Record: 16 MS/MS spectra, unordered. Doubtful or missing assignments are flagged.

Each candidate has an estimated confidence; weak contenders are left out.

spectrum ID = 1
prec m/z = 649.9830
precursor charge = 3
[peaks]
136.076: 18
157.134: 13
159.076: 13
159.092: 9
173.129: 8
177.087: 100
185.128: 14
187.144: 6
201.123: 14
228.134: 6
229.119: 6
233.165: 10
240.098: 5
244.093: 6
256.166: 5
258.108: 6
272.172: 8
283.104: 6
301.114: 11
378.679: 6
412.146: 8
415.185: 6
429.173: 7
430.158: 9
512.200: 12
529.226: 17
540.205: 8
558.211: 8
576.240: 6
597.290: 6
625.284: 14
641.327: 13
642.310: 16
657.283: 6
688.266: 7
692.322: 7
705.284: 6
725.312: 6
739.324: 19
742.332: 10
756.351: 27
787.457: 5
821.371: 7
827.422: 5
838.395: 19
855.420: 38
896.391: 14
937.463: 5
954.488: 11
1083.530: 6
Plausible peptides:
#1 LGEDNINVVEGNEQFISA (confidence 90%)
Bond coverage: 8 of 17
Specificity: one end was not made by the enzyme
Peak identities: y2 177.087, b8 855.420, b7 756.351, b7-NH3 739.324, b8-NH3 838.395, b5 529.226, b6 642.310, int. IS 201.123, b6-NH3 625.284, y2-H2O 159.076, b5-NH3 512.200, int. EGN 301.114, b9 954.488, int. EGNE 430.158, int. IS-CO 173.129, int. GNEQ 429.173, int. NI 228.134, int. VE 229.119, int. NE 244.093, int. EQ 258.108, int. EGN-H2O 283.104, b4 415.185, b10 1083.530, int. EQ-H2O 240.098, a8 827.422, b9-NH3 937.463

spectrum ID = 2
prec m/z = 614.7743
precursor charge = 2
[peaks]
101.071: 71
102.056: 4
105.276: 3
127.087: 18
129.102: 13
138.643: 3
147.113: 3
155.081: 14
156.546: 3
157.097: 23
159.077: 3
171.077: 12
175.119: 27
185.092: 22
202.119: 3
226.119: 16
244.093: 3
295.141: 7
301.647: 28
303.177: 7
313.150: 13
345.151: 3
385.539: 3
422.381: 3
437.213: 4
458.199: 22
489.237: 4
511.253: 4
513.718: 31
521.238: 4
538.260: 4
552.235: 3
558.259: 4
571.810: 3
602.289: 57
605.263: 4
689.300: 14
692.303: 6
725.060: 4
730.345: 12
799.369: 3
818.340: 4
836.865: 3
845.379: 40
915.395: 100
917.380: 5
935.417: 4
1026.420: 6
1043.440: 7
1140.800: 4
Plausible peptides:
#1 SPQPEHDFDR isolated at M+1 (confidence 99%)
Bond coverage: 7 of 9
Peak identities: y7 915.395, imm. Q 101.071, y8-NH3++ 513.718, y1 175.119, a2 157.097, b2 185.092, y7++ 458.199, int. PQ 226.119, y5 689.300, b3 313.150, b3-H2O 295.141, y8 1043.440, y8-NH3 1026.420, imm. E 102.056, y3 437.213, b5-H2O 521.238, p-H2O++ 605.263, y6 818.340, y5++ 345.151, y4 552.235

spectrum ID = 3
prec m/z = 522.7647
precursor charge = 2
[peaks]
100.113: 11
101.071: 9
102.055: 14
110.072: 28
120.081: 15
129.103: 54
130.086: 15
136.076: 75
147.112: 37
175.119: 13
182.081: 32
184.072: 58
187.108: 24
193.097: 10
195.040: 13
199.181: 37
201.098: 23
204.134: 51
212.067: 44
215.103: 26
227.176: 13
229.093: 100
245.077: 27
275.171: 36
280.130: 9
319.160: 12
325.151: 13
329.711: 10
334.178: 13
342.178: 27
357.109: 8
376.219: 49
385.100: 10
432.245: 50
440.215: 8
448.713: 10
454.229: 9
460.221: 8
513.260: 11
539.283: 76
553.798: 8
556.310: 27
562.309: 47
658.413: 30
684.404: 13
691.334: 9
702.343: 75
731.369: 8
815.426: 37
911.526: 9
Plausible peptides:
#1 NNLYYTAGK isolated at M+1 (confidence 99%)
Bond coverage: 7 of 8
Peak identities: b2 229.093, y5 539.283, imm. Y 136.076, y6 702.343, y1-H2O 129.103, y2 204.134, y4 376.219, b2-NH3 212.067, y1 147.112, y7 815.426, y3 275.171, b3 342.178, y2-NH3 187.108, a2 201.098, y1-NH3 130.086, b3-NH3 325.151, p-H2O++ 513.260, int. LYY 440.215

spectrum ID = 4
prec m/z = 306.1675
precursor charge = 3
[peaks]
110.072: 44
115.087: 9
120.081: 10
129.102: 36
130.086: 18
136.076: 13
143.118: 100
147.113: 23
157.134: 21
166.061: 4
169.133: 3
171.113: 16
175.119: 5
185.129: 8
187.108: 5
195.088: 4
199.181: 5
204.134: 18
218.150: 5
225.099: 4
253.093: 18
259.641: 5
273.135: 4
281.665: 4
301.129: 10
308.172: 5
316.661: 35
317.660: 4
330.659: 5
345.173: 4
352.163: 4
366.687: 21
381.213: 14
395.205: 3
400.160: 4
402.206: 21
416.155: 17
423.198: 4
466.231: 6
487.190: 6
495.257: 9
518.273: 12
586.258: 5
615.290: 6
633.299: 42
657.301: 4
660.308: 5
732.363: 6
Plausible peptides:
#1 IAVDHYAK (confidence 99%)
Bond coverage: 7 of 7
Specificity: one end was not made by the enzyme
Peak identities: int. AV-CO 143.118, imm. H 110.072, y5 633.299, y1-H2O 129.102, y1 147.113, a2 157.134, y6++ 366.687, y7++ 402.206, y1-NH3 130.086, int. DH 253.093, int. DHY 416.155, int. AV 171.113, y3 381.213, imm. Y 136.076, y4 518.273, int. HY 301.129, b2 185.129, int. DHYA 487.190, y5-H2O 615.290, y6 732.363, y2 218.150, y4++ 259.641, int. DH-CO 225.099, int. HY-CO 273.135, int. VDH 352.163, int. AVDH 423.198

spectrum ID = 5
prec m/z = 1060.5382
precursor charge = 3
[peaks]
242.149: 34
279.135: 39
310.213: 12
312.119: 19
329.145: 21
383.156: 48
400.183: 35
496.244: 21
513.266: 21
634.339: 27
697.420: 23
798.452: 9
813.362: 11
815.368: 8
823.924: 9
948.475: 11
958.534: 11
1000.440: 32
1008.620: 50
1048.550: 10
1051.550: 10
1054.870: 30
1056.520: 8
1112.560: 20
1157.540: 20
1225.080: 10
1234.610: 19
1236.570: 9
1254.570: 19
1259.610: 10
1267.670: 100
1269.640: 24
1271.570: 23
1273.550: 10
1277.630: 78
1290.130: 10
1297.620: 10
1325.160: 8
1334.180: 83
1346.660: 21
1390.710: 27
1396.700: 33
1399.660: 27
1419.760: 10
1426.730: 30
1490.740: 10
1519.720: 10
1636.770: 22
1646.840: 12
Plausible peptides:
#1 QAEAILSN[Deamidated]QEYTLAHLEPPDSLAAAEAGIR (confidence 65%)
#2 QAEAILSNQ[Deamidated]EYTLAHLEPPDSLAAAEAGIR (confidence 15%)
Too few site-determining ions to place the modification firmly.
Peak identities, assuming the first: y13 1267.670, y25++ 1334.180, y24++ 1277.630, b4-NH3 383.156, b4 400.183, int. AGI 242.149, y14 1396.700, p-NH3+++ 1054.870, y13++ 634.339, y26++ 1390.710, b3 329.145, b5-NH3 496.244, b5 513.266, y21++ 1112.560, b3-NH3 312.119, y16 1646.840, y10 958.534, y23-H2O++ 1225.080, y28++ 1490.740, y16++ 823.924, y11-NH3 1056.520, y25-H2O++ 1325.160

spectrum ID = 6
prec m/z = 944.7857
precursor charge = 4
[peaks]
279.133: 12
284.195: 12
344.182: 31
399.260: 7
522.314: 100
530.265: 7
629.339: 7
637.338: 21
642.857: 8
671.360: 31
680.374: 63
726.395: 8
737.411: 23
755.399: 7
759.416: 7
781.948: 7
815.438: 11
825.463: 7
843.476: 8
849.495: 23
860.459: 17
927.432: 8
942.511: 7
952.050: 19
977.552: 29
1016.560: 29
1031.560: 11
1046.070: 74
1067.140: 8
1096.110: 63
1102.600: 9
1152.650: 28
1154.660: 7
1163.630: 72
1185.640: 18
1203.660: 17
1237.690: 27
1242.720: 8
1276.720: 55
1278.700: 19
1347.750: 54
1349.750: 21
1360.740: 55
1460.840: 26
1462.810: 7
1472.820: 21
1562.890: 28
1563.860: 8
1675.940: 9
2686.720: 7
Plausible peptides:
#1 TLEPWKLYATVGLLVGMDILTLAIWQIVDPLHR isolated at M+1 (confidence 99%)
Bond coverage: 18 of 32
Peak identities: y4 522.314, y18++ 1046.070, y9 1163.630, b12++ 680.374, y10 1276.720, y11 1347.750, b3 344.182, b12-H2O++ 671.360, y8 977.552, y12 1460.840, b6-H2O 737.411, y7 849.495, y5 637.338, b13 1472.820, y16++ 952.050, b10-H2O 1185.640, b10 1203.660, int. GLL 284.195, b8 1031.560, b9 1102.600, b30++ 1675.940, b11-H2O++ 642.857, int. LTLA 399.260, b6 755.399, int. PWKLYA 759.416

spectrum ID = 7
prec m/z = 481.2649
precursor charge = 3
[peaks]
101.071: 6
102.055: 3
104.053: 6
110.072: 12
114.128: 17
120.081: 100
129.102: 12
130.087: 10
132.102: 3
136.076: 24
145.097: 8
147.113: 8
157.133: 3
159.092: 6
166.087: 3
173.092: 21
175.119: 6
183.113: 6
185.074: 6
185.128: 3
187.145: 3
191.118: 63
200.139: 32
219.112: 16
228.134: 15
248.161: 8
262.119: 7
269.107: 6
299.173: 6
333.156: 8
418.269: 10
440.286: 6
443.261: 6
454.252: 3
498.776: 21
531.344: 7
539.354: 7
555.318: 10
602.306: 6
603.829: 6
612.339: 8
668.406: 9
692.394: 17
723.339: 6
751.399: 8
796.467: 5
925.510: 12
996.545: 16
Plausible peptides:
#1 AFNLAEQHLGLTK (confidence 99%)
Bond coverage: 10 of 12
Specificity: one end was not made by the enzyme
Peak identities: imm. F 120.081, a2 191.118, int. NL-CO 200.139, y9++ 498.776, b2 219.112, y9 996.545, int. NL 228.134, imm. H 110.072, y1-H2O 129.102, y8 925.510, y1-NH3 130.087, y4 418.269, y10++ 555.318, y6 668.406, y1 147.113, y2 248.161, b3 333.156, y11++ 612.339, int. FN 262.119, y5 531.344, imm. Q 101.071, int. NLA 299.173, y11-NH3++ 603.829, y7 796.467, imm. E 102.055, int. LA-CO 157.133, int. LA 185.128, y8-H2O++ 454.252

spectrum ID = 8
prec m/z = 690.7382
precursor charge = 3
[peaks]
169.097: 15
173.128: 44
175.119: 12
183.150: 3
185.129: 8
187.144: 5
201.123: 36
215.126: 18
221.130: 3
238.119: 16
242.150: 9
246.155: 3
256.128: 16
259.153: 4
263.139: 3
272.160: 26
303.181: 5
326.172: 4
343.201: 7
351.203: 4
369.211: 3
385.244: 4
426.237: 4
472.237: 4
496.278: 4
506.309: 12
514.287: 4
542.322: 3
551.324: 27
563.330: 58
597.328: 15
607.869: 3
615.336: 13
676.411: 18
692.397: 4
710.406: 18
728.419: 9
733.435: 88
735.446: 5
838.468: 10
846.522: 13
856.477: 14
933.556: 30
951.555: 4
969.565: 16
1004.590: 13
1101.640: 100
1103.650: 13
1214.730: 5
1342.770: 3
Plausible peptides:
#1 SLALETIQIPASLGLGFIAR (confidence 99%)
Bond coverage: 17 of 19
Specificity: one end was not made by the enzyme
Peak identities: y11 1101.640, y7 733.435, y5 563.330, a2 173.128, b2 201.123, y9 933.556, y11++ 551.324, b3 272.160, y6 676.411, b7-H2O 710.406, int. PAS-H2O 238.119, int. PAS 256.128, b9 969.565, int. PA 169.097, b6-H2O 597.328, b8 856.477, b6 615.336, y8 846.522, y10 1004.590, y1 175.119, y4 506.309, b8-H2O 838.468, int. IQ 242.150, b7 728.419, int. LA 185.129, y12 1214.730, b4 385.244, int. PASLG 426.237, int. ETIQ 472.237, b5-H2O 496.278, b5 514.287, b9-H2O 951.555, y2 246.155, int. IPAS 369.211, y11-H2O++ 542.322, y12++ 607.869

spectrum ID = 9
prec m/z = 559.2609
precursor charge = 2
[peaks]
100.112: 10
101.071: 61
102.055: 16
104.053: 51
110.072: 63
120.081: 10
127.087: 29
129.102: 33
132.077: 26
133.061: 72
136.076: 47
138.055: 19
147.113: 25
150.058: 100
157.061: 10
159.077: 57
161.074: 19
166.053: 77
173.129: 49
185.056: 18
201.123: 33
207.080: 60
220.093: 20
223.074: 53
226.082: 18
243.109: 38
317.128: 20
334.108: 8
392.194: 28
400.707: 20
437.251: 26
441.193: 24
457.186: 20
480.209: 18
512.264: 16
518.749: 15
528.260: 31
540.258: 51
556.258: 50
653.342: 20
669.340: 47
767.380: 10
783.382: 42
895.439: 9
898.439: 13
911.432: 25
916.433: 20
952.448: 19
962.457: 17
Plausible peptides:
#1 AM[Oxidation]THVINQGM (confidence 90%)
#2 AMTH[Oxidation]VINQGM (confidence 5%)
Too few site-determining ions to place the modification firmly.
Bond coverage: 6 of 9
Specificity: one end was not made by the enzyme
Peak identities, assuming the first: y1 150.058, imm. H 110.072, imm. Q 101.071, y2 207.080, imm. M 104.053, b5 556.258, b6 669.340, b7 783.382, a5 528.260, b7++ 392.194, b8 911.432, y3-H2O 317.128, b4 457.186

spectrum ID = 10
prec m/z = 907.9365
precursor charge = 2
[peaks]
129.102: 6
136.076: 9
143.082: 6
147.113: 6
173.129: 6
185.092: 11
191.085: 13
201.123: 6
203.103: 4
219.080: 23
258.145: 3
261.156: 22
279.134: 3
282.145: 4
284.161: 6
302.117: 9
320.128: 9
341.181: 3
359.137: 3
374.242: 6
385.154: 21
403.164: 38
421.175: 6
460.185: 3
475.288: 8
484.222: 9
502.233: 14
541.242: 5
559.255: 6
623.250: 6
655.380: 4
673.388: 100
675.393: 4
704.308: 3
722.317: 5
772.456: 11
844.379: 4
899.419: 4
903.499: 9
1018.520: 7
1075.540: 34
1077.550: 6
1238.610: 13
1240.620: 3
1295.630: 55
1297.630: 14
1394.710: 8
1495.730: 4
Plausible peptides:
#1 SMTTVGYGDMVPTTIGGK (confidence 99%)
Bond coverage: 14 of 17
Specificity: one end was not made by the enzyme
Peak identities: y7 673.388, y13 1295.630, b4-H2O 403.164, y11 1075.540, b2 219.080, y3 261.156, b5-H2O 502.233, a2 191.085, y12 1238.610, int. TT-H2O 185.092, y8 772.456, imm. Y 136.076, b3-H2O 302.117, b3 320.128, y9 903.499, y5 475.288, y14 1394.710, y10 1018.520, y1-H2O 129.102, y1 147.113, int. TV-CO 173.129, int. TV 201.123, y4 374.242, b4 421.175, b6-H2O 559.255, b7-H2O 722.317, int. TT 203.103, y7-H2O 655.380, p-NH3++ 899.419, int. TVG 258.145

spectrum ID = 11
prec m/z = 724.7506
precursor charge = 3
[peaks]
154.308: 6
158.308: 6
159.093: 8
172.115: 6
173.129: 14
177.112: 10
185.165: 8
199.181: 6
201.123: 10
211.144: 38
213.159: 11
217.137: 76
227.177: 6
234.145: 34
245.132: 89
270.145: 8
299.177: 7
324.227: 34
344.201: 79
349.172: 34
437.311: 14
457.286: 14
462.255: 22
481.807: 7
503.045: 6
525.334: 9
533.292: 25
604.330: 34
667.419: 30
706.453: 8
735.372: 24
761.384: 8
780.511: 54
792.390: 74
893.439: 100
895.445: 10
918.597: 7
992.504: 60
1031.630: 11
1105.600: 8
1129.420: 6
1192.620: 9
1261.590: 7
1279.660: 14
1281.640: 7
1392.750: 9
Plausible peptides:
#1 MLVLPLIISSLVTGMAALDSK (confidence 99%)
Bond coverage: 17 of 20
Specificity: one end was not made by the enzyme
Peak identities: y9 893.439, b2 245.132, b3 344.201, a2 217.137, y8 792.390, y10 992.504, b7 780.511, int. LP 211.144, y2 234.145, int. LPL 324.227, y3 349.172, y6 604.330, b6 667.419, y5 533.292, y7 735.372, y4 462.255, int. IS-CO 173.129, int. LPLI 437.311, b4 457.286, y13 1279.660, int. LV 213.159, int. IS 201.123, y12 1192.620, y14 1392.750, int. LV-CO 185.165, y11 1105.600, int. LI-CO 199.181, int. LI 227.177

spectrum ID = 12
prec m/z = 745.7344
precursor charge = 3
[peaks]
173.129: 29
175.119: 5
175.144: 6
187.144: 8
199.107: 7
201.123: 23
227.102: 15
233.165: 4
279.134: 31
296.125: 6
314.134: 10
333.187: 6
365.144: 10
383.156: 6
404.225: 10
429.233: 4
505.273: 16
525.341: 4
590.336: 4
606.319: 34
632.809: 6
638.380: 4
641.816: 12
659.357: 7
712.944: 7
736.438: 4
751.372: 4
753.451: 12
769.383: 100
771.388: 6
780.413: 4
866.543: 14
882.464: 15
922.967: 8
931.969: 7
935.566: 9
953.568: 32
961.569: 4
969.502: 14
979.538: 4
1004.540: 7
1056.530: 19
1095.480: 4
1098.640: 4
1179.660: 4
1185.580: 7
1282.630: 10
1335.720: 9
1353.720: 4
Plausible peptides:
#1 SLLDKPVLSPESSIYTTASAR (confidence 99%)
Bond coverage: 15 of 20
Specificity: one end was not made by the enzyme
Peak identities: y7 769.383, y6 606.319, b9 953.568, a2 173.129, b2 201.123, y10 1056.530, y5 505.273, int. PE 227.102, y8 882.464, b8 866.543, y9 969.502, y12++ 641.816, b7 753.451, int. SPE 314.134, y4 404.225, y12 1282.630, b9-H2O 935.566, b13-H2O 1335.720, int. PE-CO 199.107, y11 1185.580, int. SPE-H2O 296.125, y3 333.187, y12-H2O++ 632.809, y1 175.119, b4 429.233, b11++ 590.336, y7-H2O 751.372, b11 1179.660, b13 1353.720

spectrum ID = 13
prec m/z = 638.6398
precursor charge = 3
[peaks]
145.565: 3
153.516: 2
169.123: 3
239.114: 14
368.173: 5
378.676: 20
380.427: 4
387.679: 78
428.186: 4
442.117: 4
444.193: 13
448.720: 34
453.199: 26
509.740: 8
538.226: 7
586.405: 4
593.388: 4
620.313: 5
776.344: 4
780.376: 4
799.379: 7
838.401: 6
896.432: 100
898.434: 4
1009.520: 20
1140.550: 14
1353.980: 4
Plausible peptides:
#1 HTSPDVHMLPGGGAHGSTR (confidence 90%)
Bond coverage: 6 of 18
Specificity: one end was not made by the enzyme
Peak identities: y10 896.432, b7++ 387.679, y10++ 448.720, b8++ 453.199, b7-H2O++ 378.676, y11 1009.520, b2 239.114, y12 1140.550, b8-H2O++ 444.193, b9++ 509.740, b5 538.226, y9 799.379, y17++ 838.401, int. VHM 368.173

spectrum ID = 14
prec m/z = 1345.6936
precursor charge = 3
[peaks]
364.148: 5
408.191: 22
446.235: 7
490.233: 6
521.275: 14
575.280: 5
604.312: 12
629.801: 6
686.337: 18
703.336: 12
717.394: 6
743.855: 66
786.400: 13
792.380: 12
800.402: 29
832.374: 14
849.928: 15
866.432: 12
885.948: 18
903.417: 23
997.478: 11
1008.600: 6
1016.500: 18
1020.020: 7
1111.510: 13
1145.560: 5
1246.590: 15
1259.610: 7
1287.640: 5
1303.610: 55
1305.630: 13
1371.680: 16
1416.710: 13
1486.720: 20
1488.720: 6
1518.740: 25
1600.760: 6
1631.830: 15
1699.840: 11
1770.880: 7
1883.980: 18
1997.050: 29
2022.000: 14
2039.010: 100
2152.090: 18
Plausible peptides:
#1 TDFFKNIMNFIDIVAIIPYFITLGTEIAEQEGNQK isolated at M+2 (confidence 98%)
Bond coverage: 19 of 34
Peak identities: b12++ 743.855, y12 1303.610, b13++ 800.402, y8 903.417, int. PYF 408.191, b12 1486.720, b11++ 686.337, y9 1016.500, b11 1371.680, b14++ 849.928, y11 1246.590, y29-H2O++ 1631.830, int. IPYF 521.275, y7 832.374, b9 1111.510, y13 1416.710, y6 703.336, b7 866.432, b8 997.478, y4 446.235, b8-H2O++ 490.233, b10++ 629.801, b3 364.148, y5 575.280, y10 1145.560

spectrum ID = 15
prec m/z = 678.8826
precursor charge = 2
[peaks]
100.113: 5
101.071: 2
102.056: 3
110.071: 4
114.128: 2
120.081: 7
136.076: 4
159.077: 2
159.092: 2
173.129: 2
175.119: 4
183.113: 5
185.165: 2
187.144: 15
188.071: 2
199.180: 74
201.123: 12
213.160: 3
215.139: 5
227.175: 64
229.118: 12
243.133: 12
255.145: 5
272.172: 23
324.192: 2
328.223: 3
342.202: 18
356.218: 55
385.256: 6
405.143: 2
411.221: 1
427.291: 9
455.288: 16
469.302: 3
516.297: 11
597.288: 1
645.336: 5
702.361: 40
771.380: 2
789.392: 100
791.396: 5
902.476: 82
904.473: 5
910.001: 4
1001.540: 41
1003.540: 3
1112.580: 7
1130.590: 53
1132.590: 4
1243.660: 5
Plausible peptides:
#1 LLEVLSGEMLPR (confidence 99%)
Bond coverage: 10 of 11
Peak identities: y7 789.392, y8 902.476, a2 199.180, b2 227.175, b3 356.218, y10 1130.590, y9 1001.540, y6 702.361, y2 272.172, int. LEV 342.202, b4 455.288, int. LS 201.123, int. EV 229.118, int. LE 243.133, y4 516.297, a4 427.291, y10-H2O 1112.580, y3 385.256, int. LS-H2O 183.113, int. LE-CO 215.139, y2-NH3 255.145, y5 645.336, y1 175.119, imm. E 102.056, int. VL 213.160, a3 328.223, int. LS-CO 173.129, int. VL-CO 185.165, int. LEV-H2O 324.192, int. SGEM 405.143, y7-H2O 771.380

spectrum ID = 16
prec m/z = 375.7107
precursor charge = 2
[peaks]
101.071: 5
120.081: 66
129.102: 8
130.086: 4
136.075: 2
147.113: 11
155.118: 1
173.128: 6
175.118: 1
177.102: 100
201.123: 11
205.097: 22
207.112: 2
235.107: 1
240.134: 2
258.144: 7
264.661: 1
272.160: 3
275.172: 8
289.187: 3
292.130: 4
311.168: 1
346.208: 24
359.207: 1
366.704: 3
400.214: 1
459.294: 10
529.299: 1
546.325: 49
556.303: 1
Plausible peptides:
#1 FGSLAKQ (confidence 85%)
Bond coverage: 4 of 6
Specificity: one end was not made by the enzyme
Peak identities: a2 177.102, imm. F 120.081, y5 546.325, y3 346.208, b2 205.097, int. SL 201.123, y4 459.294, y2 275.172, y2-NH3 258.144, int. SL-CO 173.128, imm. Q 101.071, b3 292.130, int. SLA 272.160, p-H2O++ 366.704, y5-H2O++ 264.661, y5-NH3 529.299

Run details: The biological material was derived from Mus musculus. The digesting enzyme was trypsin. Instrument | Q Exactive.